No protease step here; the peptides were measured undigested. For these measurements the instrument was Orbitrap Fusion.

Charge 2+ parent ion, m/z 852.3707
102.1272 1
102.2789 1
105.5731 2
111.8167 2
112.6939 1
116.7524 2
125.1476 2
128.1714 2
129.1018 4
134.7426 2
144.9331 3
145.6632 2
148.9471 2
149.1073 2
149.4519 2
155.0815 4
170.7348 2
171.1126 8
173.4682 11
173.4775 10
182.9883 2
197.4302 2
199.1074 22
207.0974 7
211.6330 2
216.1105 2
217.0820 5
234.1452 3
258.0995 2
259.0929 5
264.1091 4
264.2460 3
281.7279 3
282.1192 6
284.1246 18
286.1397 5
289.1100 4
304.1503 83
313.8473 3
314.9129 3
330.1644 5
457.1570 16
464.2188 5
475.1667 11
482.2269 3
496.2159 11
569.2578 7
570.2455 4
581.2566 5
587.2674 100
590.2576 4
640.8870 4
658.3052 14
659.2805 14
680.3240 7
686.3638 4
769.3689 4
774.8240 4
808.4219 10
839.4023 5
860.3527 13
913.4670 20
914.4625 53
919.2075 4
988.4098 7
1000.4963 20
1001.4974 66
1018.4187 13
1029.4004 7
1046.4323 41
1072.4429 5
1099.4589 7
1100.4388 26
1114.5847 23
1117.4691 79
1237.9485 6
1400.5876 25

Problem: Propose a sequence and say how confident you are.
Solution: GSHVDYSNWAPGEPTS 99%

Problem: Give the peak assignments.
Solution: 207.0974: y2, 304.1503: y3, 587.2674: y6, 658.3052: y7, 282.1192: b3, 496.2159: b5, 659.2805: b6, 860.3527: b8, 1046.4323: b9, 1117.4691: b10, 1400.5876: b13, 286.1397: y3-18, 569.2578: y6-18, 264.1091: b3-18, 1029.4004: b9-17, 1099.4589: b10-18, 1100.4388: b10-17, 155.0815: int. PG, 171.1126: int. PT-28, 199.1074: int. PT, 284.1246: int. PGE, 482.2269: int. PGEPT

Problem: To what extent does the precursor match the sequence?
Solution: From the calculated m/z, 852.3684, an error of +2.7 ppm follows.

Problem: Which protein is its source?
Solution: Low affinity immunoglobulin epsilon Fc receptor (FCER2, P06734), residues 237 to 252.

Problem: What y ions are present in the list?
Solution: y2, y3, y6 and y7.

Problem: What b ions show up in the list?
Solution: b3, b5, b6, b8, b9, b10 and b13.